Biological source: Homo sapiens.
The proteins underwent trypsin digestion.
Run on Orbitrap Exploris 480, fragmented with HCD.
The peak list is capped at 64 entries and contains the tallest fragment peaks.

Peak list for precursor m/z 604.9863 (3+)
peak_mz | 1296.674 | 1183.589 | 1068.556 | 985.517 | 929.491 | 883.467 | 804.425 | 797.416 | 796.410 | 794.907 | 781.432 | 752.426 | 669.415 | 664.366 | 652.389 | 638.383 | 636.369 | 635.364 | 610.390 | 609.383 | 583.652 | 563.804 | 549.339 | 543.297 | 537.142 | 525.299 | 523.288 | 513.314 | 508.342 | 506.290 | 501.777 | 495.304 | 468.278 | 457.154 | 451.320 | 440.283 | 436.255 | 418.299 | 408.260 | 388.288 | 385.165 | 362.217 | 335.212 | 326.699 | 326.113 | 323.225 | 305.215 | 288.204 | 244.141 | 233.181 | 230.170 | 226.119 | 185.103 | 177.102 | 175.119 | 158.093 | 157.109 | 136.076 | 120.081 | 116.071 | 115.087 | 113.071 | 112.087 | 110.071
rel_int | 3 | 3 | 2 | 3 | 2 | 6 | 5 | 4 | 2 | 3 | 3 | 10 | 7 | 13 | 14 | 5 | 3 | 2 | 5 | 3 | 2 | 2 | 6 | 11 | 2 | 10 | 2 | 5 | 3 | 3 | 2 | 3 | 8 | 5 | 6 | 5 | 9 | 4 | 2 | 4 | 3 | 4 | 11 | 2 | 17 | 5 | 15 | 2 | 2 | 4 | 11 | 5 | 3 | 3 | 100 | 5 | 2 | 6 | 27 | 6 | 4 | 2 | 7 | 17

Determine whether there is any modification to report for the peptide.
Yes. What should be reported: a TMTpro tag on the N-terminus and oxidation on M4.

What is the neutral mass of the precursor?
Take the m/z, subtract 1.00728, multiply what remains by 3, and you get 1811.937 Da.

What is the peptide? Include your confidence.
(+304.21)-MLDM(+15.99)GFEPQIRR - 99%

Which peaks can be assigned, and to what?
112.087: imm(R-NH3)
120.081: imm(F)
157.109: y1-H2O
158.093: y1-NH3
175.119: y1
226.119: internal-PQ
305.215: cleaved tag
326.699: y5-NH3 2+
335.212: y5 2+
408.260: a1
436.255: b1
495.304: internal-PQIR
501.777: y8 2+
549.339: b2
583.652: precursor-CH4SO 3+
636.369: a3
652.389: y5-NH3
664.366: b3
669.415: y5
781.432: y6-NH3
804.425: b5-CH4SO
985.517: y8-NH3

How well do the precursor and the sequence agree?
Referenced to the computed m/z of 604.9855, the error is +1.3 ppm.

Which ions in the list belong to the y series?
y1, y5 and y8.

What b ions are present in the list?
b1, b2 and b3.